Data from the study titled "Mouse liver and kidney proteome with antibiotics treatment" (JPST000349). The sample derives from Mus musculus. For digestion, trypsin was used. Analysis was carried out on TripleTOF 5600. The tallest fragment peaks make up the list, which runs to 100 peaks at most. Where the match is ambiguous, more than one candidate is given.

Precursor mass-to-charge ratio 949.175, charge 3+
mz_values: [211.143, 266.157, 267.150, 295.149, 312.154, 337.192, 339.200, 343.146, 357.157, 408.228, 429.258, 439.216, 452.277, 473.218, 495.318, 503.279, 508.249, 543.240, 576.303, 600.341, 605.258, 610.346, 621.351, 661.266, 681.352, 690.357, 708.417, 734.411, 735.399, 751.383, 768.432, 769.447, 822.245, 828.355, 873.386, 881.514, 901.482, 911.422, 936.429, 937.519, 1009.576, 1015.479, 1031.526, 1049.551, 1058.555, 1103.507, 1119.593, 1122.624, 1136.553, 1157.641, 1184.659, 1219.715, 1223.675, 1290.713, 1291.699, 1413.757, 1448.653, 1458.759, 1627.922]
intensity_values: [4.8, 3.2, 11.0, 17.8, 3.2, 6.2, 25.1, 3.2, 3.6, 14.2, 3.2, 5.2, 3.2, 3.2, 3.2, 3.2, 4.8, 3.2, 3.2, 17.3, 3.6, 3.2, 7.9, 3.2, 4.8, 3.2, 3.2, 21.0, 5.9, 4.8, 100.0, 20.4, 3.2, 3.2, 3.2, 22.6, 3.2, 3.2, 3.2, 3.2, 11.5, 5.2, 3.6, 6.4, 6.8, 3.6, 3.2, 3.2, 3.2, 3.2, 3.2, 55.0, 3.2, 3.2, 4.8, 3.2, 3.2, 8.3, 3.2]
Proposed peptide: FFIVNIDSLSSSSSAAPIQIPAPASVAR
Reliability: 90%
PTMs: none
Calculated mass: 2844.5022 Da
Explained intensity: 63%
Bonds covered: 10 of 27
Organism: Mus musculus
Peak annotations: y8+ (768.432); y12+ (1219.715); internal-PIQ (339.200); y9+ (881.514); b6+ (734.411); b2+ (295.149); y6+ (600.341); b3+ (408.228); y10+ (1009.576); a2+ (267.150); b5+ (621.351); b9+ (1049.551); internal-PI (211.143); b10-NH3+ (1119.593)